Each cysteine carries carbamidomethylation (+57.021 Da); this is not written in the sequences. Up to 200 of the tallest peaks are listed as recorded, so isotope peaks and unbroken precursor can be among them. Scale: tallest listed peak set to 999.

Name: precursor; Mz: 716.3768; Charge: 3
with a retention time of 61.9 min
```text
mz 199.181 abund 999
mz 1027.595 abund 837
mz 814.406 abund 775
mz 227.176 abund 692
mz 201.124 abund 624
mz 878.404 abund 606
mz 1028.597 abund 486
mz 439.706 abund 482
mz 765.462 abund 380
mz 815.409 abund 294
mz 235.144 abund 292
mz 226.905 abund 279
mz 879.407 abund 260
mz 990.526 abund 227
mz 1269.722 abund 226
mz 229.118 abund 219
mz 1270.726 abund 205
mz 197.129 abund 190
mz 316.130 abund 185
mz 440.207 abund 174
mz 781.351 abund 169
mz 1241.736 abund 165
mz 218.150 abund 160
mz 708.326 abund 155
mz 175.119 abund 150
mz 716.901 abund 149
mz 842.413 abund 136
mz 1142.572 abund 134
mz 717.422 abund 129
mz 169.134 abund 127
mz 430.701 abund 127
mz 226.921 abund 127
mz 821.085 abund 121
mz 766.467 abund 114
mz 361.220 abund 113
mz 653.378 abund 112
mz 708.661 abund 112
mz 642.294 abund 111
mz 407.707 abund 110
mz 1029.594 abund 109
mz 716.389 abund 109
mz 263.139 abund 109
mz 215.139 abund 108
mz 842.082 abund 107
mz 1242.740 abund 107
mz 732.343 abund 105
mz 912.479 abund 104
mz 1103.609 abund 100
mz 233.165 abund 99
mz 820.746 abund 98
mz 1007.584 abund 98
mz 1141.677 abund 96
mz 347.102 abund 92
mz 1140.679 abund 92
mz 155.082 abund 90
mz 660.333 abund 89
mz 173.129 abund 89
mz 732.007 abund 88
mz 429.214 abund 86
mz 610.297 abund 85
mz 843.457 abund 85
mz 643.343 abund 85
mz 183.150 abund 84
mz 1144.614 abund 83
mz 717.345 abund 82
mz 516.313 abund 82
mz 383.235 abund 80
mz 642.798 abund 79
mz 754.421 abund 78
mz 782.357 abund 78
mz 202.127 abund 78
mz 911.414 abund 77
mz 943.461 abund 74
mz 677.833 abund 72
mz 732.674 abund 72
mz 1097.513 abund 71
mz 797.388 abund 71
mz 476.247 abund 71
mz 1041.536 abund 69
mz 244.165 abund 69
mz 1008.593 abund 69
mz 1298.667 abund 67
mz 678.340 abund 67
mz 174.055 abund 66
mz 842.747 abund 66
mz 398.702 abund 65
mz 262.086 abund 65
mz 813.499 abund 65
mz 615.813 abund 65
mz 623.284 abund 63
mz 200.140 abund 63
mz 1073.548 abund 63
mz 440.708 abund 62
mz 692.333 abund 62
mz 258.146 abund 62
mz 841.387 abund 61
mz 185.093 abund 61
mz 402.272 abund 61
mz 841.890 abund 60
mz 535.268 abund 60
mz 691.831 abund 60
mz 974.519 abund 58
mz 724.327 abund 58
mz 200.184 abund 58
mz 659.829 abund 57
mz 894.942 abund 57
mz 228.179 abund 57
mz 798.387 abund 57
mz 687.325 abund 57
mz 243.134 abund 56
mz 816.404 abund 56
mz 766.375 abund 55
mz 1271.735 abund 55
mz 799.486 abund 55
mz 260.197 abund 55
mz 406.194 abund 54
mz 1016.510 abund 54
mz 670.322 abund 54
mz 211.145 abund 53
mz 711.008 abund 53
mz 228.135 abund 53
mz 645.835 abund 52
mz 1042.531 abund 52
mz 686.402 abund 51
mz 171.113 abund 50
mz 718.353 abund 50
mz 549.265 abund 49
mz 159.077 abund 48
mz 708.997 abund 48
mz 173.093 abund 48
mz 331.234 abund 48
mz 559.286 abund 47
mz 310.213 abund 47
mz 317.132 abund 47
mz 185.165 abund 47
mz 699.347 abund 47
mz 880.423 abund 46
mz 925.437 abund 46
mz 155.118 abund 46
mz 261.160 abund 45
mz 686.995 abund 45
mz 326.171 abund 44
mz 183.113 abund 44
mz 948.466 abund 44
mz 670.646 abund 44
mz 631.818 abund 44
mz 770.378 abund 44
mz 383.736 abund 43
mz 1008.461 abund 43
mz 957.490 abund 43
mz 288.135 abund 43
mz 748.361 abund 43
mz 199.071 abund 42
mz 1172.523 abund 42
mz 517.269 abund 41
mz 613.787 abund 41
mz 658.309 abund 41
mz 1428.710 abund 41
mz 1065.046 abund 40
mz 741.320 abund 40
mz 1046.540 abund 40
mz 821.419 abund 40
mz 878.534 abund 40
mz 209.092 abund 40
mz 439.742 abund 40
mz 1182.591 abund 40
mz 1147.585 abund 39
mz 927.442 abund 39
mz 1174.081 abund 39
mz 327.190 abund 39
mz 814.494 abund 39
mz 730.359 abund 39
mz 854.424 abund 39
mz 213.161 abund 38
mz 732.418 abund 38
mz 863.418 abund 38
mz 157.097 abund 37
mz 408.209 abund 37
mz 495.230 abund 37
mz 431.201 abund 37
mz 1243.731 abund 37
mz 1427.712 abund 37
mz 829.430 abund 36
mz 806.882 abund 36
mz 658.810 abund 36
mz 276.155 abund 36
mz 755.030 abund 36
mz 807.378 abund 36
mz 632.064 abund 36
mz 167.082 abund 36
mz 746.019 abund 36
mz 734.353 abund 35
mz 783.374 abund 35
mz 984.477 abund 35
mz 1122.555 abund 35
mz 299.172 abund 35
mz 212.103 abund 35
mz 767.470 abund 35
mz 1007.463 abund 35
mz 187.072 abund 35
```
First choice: YVPRAILVDLEPGTM(+15.99)DSVR (99%)
Elemental formula: C94H155N25O30S
Calculated monoisotopic mass: 2146.1092 Da
Mass error: -0.3 ppm
Bonds covered: 11 of 18
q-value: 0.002
Source protein: Tubulin beta chain (A4D0I1)
Protein positions: 59-77
Observed mass: 2146.109 Da
Order taken from the database: Y1-V2, P3-L7, V8-D9, S17-V18
Identified fragments:
175.119 → y1+
235.144 → a2+
263.139 → b2+
361.220 → y3+
407.707 → y8-CH4SO++
408.209 → y8-CH4SO++ isotope
430.701 → y8-H2O++
431.201 → y8-H2O++ isotope
439.706 → y8++
440.207 → y8++ isotope
440.708 → y8++ 2nd isotope
476.247 → y4+
559.286 → y5-CH4SO+
623.284 → y5+
660.333 → y6-CH4SO+
724.327 → y6+
781.351 → y7+
782.357 → y7+ isotope
813.499 → b7+
814.406 → y8-CH4SO+
815.409 → y8-CH4SO+ isotope
878.404 → y8+
879.407 → y8+ isotope
1027.595 → b9+
1028.597 → b9+ isotope
1029.594 → b9+ 2nd isotope
1140.679 → b10+
1141.677 → b10+ isotope
1269.722 → b11+
1270.726 → b11+ isotope
1271.735 → b11+ 2nd isotope

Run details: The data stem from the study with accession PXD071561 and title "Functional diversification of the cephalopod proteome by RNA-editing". Sample from Doryteuthis pealeii. Cleaved with trypsin. Recorded with HCD fragmentation (instrument: Orbitrap Exploris 480).